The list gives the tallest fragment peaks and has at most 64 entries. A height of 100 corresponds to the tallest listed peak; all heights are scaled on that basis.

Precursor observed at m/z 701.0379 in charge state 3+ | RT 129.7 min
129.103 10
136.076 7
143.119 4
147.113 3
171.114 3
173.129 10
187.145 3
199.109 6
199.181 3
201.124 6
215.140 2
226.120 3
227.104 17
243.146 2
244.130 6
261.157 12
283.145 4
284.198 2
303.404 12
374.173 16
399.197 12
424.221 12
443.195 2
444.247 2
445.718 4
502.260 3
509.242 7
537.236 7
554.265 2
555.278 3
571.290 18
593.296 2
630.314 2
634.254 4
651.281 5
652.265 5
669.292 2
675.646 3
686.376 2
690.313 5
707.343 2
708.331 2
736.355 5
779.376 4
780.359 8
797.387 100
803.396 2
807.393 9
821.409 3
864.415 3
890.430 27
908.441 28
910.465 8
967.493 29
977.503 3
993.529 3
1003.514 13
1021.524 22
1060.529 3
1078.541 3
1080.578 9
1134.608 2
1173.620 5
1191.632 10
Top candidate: SLDKEYATIIGIPEFYNK
Posterior probability: 99%
Theoretical neutral mass: 2100.0779 Da
Cleavages seen: 13 of 17
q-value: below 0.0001
Residues the ladder does not order: S1-L2, D3-K4, E5-Y6, P13-E14
Labelled peaks: y6 = 797.39; y8 = 967.49; b8 = 908.44; b8-H2O = 890.43; b9 = 1021.52; y4 = 571.29; internal PE = 227.10; internal PEF = 374.17; b9-H2O = 1003.51; y2 = 261.16; y3 = 424.22; y6++ = 399.20; y1-H2O = 129.10; b11 = 1191.63; a2 = 173.13; y9 = 1080.58; b7 = 807.39; y7 = 910.47; y6-NH3 = 780.36; Imm-Y = 136.08; internal PEFY = 537.24; internal PE-CO = 199.11; b2 = 201.12; y2-NH3 = 244.13; b6 = 736.36; b11-H2O = 1173.62; internal PEFYN = 651.28; internal IG-CO = 143.12; y6-H2O = 779.38; b8-H2O++ = 445.72; internal IG = 171.11; a9 = 993.53; b9-H2O++ = 502.26; internal TI-CO = 187.15; y1 = 147.11; b5-H2O = 555.28; internal IIG = 284.20; b4 = 444.25; y4-NH3 = 554.27; b10 = 1134.61; y2-H2O = 243.15; internal TI = 215.14

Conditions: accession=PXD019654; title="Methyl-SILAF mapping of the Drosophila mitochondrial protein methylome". The biological source of the sample is Drosophila melanogaster. Protein cleavage by trypsin. The fragmentation method was HCD.